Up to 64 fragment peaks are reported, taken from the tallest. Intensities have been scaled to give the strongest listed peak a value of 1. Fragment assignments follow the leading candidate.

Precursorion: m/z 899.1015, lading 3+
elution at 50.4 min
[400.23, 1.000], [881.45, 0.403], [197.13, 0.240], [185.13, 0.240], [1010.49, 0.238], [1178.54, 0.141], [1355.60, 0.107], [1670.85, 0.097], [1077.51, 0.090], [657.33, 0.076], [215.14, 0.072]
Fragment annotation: 400.23 [y3 +QRP]; 881.45 [y8]; 1010.49 [y9 +E]; 1355.60 [y12 +ETD]; 185.13 [int LA]
What it could be:
#1 RLEEELARLDDETDEPPATDQRP: 0.60

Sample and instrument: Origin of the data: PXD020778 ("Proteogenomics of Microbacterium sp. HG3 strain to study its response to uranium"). Sample from Microbacterium sp. Digestion: trypsin. Instrument used: Q Exactive HF.